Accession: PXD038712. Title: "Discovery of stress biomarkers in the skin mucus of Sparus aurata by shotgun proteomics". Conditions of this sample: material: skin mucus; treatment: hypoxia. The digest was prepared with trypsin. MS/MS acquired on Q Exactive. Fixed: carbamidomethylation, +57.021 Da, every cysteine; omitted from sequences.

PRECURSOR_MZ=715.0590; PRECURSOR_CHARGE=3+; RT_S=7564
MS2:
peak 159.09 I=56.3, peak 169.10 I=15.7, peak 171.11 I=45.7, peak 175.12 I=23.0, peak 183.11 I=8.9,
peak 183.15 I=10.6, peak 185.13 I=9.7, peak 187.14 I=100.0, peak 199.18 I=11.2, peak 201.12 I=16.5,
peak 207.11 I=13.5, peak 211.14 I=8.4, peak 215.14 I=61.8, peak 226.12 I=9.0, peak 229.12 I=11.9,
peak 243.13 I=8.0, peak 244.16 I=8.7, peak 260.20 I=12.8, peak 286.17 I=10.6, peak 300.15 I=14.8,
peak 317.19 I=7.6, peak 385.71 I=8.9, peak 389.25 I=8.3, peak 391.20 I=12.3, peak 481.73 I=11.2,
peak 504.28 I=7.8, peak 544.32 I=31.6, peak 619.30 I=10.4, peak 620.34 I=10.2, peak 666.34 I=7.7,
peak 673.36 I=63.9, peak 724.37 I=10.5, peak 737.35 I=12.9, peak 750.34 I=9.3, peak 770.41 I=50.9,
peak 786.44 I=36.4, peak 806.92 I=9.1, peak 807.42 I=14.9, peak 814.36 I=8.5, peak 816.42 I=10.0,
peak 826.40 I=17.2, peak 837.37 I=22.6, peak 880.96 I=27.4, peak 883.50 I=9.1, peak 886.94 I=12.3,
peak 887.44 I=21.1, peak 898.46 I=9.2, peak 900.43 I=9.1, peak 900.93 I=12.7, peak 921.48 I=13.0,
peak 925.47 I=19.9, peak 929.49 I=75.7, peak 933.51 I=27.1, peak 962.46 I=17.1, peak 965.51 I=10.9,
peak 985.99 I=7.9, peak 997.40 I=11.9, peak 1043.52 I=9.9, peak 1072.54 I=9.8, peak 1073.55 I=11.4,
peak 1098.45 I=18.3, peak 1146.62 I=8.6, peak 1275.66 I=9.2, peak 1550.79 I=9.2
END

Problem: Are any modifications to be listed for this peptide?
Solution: None to report.

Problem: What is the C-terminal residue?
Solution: K, lysine.

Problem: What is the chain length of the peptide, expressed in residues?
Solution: 19 amino acid residues.

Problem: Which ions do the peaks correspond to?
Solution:
* 187.14 = a2
* 215.14 = b2
* 244.16 = y2
* 286.17 = b3
* 300.15 = int(IEG)
* 544.32 = y5
* 673.36 = y6
* 786.44 = y7
* 880.96 = y15^2+
* 929.49 = y16^2+
* 933.51 = y8
* 1146.62 = y10
* 1275.66 = y11
* 1550.79 = y13

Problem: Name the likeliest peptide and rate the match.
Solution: TLAPPLFQENVFIEGSRPK
Confidence: 0.99
Alternative assignments: none in contention

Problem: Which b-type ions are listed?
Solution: b2 and b3.

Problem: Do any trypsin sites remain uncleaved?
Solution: Zero missed sites.

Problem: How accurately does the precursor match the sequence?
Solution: The calculated m/z is 715.0564, so the error is +3.7 ppm.